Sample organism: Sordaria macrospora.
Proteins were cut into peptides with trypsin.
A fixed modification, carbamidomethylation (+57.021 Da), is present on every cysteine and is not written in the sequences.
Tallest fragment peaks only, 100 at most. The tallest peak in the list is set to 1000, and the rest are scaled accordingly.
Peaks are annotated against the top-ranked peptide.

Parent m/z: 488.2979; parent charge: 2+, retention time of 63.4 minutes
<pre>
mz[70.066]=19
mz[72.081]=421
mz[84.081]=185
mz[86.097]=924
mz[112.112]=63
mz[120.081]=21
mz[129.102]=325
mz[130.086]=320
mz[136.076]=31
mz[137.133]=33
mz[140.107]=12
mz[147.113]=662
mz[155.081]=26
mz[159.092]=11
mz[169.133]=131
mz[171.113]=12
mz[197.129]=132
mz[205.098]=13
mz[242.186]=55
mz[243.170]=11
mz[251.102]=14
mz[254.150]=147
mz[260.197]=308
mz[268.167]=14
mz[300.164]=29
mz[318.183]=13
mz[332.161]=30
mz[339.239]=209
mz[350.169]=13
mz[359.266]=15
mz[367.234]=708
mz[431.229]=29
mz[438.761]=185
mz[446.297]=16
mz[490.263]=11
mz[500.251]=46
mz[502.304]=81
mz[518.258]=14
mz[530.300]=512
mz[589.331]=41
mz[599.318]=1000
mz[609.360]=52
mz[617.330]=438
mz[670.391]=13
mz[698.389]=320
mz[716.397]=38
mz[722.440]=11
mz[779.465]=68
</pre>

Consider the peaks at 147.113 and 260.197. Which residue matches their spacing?
The step is 113.084; leucine or isoleucine (L/I) has residue mass 113.084 and matches it.

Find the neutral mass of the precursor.
The calculation (m/z − 1.00728) × 2 returns 974.581 Da.

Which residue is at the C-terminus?
Lysine (K).

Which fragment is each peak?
[(147.11, "y1 +K"), (260.20, "y2 +L"), (359.27, "y3 +V"), (502.30, "b4"), (617.33, "b5 +D"), (716.40, "b6 +V"), (129.10, "y1-18"), (130.09, "y1-17"), (242.19, "y2-18"), (243.17, "y2-17"), (599.32, "b5-18"), (698.39, "b6-18"), (589.33, "a5"), (72.08, "Imm-V"), (84.08, "Imm-K-17"), (86.10, "Imm-L/I"), (120.08, "Imm-F")]

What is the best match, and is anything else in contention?
LFQIDVLK, probability 0.90

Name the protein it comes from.
Uncharacterized protein (SMACR_08214, A0A8S8ZFA0), residues 153 to 160.